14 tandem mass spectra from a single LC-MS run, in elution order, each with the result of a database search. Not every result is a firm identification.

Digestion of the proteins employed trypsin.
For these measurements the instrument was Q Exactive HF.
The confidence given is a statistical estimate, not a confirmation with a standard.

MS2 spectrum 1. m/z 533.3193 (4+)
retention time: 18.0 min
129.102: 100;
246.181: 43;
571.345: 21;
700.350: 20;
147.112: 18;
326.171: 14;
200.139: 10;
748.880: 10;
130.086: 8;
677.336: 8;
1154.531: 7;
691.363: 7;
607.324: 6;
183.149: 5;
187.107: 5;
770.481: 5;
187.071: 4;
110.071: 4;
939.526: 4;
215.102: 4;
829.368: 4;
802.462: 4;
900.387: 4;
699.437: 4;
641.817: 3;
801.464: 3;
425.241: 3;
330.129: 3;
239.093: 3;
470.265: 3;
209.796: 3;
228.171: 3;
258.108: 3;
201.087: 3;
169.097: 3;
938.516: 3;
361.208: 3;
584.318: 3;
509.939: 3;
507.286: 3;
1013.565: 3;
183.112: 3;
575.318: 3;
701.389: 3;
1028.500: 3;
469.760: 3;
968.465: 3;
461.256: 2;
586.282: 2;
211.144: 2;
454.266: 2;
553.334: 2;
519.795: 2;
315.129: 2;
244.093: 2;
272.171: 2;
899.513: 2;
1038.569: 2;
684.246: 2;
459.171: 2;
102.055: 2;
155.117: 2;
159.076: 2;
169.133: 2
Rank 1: no confident match

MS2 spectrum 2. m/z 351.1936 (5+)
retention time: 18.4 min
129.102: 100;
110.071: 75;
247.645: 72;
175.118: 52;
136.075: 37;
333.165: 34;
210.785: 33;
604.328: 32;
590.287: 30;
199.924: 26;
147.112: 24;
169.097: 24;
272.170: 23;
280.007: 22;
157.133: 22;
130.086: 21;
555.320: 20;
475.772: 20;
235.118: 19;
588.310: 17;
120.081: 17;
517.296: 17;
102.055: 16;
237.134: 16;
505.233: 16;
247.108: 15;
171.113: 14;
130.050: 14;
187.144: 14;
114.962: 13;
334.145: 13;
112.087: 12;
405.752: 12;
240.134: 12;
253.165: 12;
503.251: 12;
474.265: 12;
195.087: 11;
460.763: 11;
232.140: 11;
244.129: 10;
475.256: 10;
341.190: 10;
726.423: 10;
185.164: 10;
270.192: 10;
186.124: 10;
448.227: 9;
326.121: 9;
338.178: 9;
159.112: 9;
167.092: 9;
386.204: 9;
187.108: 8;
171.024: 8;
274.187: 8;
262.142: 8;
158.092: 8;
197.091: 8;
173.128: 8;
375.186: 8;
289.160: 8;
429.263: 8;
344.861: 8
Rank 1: not identified

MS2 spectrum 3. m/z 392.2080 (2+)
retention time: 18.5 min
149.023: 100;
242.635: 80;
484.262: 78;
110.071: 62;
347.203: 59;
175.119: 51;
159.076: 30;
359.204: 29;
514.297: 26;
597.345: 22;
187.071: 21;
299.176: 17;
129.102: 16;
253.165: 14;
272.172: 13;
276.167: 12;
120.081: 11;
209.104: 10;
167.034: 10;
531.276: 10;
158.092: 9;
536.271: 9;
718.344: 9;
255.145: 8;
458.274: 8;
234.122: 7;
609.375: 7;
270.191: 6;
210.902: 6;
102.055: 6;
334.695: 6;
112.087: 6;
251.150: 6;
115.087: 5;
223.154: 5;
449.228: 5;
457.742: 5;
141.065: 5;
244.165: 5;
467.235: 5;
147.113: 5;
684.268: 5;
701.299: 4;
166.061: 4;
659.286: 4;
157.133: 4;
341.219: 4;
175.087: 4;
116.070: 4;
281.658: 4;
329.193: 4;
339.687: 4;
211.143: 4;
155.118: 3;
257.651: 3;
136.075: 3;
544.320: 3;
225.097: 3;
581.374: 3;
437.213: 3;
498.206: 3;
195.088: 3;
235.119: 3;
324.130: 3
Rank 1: no confident match

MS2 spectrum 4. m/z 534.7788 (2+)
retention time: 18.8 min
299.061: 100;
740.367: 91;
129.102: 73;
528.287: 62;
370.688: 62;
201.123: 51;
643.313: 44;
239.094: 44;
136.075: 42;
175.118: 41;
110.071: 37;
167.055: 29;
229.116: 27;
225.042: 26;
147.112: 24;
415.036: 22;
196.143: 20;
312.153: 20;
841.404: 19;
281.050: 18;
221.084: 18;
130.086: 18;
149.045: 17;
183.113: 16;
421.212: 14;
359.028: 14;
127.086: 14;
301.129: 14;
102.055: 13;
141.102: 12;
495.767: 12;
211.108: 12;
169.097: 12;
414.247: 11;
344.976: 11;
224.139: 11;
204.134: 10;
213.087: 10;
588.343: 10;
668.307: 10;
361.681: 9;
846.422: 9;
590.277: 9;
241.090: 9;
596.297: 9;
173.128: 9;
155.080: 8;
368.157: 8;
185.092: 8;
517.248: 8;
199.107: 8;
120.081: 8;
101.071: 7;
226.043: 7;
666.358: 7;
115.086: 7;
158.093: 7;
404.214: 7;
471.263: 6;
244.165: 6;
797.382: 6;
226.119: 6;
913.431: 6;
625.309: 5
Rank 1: unidentified

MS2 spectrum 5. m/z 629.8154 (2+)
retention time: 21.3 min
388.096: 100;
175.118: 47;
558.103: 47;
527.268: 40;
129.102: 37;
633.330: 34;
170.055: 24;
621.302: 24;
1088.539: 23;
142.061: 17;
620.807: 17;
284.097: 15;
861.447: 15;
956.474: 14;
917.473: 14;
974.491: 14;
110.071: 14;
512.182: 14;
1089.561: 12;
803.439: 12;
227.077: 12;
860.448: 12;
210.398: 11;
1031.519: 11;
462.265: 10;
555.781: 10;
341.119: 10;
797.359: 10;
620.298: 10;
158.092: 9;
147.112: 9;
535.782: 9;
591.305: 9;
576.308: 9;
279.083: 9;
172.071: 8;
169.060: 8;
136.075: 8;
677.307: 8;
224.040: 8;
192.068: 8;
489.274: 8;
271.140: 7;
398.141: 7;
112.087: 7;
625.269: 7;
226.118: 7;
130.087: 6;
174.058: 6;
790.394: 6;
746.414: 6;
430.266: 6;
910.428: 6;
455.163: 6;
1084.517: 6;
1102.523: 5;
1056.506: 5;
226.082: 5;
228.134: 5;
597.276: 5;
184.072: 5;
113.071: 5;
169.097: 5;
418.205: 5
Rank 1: no reliable match

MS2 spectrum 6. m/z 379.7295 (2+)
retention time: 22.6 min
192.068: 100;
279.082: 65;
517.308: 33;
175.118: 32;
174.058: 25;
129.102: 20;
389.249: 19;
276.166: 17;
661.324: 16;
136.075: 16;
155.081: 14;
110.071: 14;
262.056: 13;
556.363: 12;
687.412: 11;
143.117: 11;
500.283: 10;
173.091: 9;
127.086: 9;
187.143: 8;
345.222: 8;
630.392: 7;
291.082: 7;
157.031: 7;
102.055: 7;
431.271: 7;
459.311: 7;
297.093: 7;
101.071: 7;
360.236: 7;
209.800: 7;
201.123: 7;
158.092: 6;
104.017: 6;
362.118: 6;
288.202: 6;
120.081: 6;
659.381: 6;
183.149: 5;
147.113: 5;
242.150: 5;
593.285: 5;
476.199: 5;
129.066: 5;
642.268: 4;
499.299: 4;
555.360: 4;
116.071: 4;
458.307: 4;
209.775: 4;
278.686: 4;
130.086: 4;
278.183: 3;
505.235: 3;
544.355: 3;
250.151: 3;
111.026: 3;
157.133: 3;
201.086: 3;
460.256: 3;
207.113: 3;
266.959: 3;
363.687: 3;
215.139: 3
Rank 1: AGLQTIR
Posterior probability: 95%
Precursor mass error: -0.3 ppm
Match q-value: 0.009
Peak identities: [(101.071, "a2"), (129.066, "b2"), (158.092, "y1-NH3"), (175.118, "y1"), (242.150, "b3"), (250.151, "y4-H2O++"), (288.202, "y2"), (389.249, "y3"), (499.299, "y4-H2O"), (500.283, "y4-NH3"), (517.308, "y4"), (630.392, "y5"), (687.412, "y6")]

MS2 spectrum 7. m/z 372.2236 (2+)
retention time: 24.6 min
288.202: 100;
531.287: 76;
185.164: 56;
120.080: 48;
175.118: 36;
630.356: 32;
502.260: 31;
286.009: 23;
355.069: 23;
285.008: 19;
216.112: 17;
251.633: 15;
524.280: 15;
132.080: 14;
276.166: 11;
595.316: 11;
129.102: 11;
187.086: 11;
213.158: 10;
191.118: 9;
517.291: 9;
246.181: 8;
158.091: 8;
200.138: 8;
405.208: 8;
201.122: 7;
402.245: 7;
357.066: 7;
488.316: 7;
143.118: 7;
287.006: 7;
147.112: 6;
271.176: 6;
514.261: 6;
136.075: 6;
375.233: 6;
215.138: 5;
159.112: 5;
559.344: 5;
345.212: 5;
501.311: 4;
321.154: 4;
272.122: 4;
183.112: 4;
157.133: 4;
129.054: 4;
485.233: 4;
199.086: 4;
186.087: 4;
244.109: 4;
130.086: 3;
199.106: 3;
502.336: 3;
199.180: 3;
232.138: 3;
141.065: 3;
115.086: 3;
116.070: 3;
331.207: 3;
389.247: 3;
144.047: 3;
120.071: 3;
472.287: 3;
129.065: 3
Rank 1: IVGADLR
Posterior probability: 55%
Peak identities: [(129.065, "int. GA"), (158.091, "y1-NH3"), (175.118, "y1"), (185.164, "a2"), (213.158, "b2"), (271.176, "y2-NH3"), (288.202, "y2"), (514.261, "y5-NH3"), (531.287, "y5"), (630.356, "y6")]

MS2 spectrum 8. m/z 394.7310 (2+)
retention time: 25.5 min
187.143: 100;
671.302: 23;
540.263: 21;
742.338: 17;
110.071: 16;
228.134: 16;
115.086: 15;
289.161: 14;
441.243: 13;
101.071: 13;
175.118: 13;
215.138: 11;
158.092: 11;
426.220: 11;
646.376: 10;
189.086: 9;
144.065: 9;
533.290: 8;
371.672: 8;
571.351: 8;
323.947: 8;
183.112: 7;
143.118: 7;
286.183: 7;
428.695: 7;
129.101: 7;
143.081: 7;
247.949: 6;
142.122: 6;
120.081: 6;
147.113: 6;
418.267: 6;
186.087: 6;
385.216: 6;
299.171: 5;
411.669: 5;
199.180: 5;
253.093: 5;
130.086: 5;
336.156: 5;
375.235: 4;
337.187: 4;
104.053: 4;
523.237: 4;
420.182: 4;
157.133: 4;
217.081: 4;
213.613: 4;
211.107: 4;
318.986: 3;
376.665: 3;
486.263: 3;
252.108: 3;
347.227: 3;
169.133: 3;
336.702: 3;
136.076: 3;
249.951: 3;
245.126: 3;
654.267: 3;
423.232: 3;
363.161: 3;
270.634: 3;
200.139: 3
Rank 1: AALDASLK
Posterior probability: 85%
Precursor mass error: +4.4 ppm
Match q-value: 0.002
Peak identities: [(115.086, "a2"), (129.101, "y1-H2O"), (130.086, "y1-NH3"), (143.081, "b2"), (147.113, "y1"), (347.227, "y3"), (418.267, "y4"), (533.290, "y5"), (646.376, "y6")]

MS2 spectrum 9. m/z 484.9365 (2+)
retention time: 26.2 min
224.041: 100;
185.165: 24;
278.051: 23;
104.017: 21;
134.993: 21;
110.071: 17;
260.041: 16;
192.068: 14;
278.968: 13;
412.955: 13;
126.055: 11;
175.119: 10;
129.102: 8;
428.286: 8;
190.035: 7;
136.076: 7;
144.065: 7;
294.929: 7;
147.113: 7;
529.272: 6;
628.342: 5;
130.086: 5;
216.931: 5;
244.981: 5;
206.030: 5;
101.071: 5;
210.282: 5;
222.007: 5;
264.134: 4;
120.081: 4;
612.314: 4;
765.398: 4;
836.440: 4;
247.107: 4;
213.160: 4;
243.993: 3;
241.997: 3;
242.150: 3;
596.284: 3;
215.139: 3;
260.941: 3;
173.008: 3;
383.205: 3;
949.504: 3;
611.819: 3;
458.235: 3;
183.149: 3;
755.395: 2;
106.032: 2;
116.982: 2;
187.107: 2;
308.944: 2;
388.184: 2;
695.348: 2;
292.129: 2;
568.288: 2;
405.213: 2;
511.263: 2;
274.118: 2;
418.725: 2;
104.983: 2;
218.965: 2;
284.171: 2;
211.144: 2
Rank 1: unidentified

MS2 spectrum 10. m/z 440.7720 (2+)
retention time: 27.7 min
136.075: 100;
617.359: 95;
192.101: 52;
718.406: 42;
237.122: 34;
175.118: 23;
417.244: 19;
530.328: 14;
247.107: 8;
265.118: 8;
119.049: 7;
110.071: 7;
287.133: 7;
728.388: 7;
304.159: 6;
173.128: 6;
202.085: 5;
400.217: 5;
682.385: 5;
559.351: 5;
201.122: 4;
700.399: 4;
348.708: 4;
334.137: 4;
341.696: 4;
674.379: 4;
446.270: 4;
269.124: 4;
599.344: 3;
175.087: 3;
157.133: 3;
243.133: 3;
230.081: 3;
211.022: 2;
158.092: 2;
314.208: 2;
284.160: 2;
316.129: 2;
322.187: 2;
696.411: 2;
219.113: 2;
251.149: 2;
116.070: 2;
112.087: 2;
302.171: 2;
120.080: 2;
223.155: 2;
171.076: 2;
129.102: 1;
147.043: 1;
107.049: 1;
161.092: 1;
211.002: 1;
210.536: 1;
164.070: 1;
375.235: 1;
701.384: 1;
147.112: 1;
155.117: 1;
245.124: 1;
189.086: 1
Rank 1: AIHLALSR
Posterior probability: 75%
Peak identities: [(110.071, "immonium H"), (112.087, "immonium R-NH3"), (157.133, "a2"), (158.092, "y1-NH3"), (175.118, "y1"), (245.124, "y2-NH3"), (322.187, "b3"), (348.708, "y6++"), (375.235, "y3"), (446.270, "y4"), (559.351, "y5"), (696.411, "y6")]
Probable second peptide in the scan: YTSLIER (2+), giving b2 265.118, y2 304.159, y3 417.244, y4 530.328, y5 617.359, y6 718.406

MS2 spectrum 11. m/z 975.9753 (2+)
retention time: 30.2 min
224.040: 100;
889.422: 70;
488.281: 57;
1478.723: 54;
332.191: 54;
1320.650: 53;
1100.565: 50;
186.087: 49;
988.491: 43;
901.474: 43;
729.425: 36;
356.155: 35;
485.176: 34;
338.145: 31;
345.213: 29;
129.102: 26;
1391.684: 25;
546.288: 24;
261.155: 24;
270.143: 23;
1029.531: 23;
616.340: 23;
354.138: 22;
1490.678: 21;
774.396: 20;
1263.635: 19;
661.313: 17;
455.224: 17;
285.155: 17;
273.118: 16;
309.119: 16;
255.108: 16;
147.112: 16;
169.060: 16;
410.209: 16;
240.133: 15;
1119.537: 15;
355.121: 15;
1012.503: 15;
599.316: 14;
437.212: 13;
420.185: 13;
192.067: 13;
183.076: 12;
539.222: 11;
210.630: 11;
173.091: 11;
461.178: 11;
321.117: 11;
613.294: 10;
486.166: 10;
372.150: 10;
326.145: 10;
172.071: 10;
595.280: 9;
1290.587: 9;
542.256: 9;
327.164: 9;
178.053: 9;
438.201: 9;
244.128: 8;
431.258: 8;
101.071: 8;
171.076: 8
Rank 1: no confident match

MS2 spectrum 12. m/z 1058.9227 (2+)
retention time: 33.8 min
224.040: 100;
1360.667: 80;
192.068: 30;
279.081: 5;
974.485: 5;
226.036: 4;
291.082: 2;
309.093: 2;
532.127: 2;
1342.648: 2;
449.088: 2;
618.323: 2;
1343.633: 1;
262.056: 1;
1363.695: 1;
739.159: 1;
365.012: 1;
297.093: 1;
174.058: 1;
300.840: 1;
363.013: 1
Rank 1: no confident match

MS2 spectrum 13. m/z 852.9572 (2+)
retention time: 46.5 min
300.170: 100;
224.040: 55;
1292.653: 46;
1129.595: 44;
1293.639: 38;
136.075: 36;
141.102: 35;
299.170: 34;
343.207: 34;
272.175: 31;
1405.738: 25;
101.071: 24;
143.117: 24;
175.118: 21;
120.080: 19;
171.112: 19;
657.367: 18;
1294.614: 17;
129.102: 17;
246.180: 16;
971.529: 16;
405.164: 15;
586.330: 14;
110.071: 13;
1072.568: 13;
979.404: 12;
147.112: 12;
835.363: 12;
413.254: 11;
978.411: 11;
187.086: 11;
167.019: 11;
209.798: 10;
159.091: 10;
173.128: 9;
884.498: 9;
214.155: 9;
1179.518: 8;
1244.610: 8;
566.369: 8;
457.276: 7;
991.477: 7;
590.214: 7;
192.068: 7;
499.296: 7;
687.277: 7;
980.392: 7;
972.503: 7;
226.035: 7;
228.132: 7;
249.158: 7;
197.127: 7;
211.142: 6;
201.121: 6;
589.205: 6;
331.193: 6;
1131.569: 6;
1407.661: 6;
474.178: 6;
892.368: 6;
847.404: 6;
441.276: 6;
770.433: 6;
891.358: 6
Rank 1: unidentified

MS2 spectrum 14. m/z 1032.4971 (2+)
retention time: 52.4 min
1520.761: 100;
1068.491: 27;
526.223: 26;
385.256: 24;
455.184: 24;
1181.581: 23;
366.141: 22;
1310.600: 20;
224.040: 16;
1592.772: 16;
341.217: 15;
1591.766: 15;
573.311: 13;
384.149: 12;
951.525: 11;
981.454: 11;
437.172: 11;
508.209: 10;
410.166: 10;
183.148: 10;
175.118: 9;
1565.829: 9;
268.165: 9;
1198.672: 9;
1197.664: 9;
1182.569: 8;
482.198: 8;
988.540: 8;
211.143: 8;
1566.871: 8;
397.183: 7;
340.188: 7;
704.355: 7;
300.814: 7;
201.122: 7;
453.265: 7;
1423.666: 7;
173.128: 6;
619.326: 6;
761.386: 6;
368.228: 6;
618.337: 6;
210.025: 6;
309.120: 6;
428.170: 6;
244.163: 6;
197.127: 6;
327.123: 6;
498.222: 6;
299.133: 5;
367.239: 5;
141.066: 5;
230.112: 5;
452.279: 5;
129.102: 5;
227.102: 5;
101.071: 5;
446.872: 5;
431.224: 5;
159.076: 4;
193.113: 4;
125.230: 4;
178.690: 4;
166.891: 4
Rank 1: EGGTGAAPLELSNYMGMPLR
Posterior probability: 99%
Precursor mass error: -0.9 ppm
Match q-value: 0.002
Peak identities: [(159.076, "a2"), (173.128, "int. LS-CO"), (175.118, "y1"), (183.148, "int. PL-CO"), (201.122, "int. LS"), (211.143, "int. PL"), (230.112, "int. TGA"), (340.188, "int. PLE"), (368.228, "y3-NH3"), (384.149, "b5-H2O"), (385.256, "y3"), (453.265, "int. PLEL"), (455.184, "b6-H2O"), (526.223, "b7-H2O"), (573.311, "y5"), (704.355, "y6"), (981.454, "y8"), (1068.491, "y9"), (1181.581, "y10"), (1310.600, "y11"), (1520.761, "y13"), (1591.766, "y14"), (1592.772, "y14 iso1")]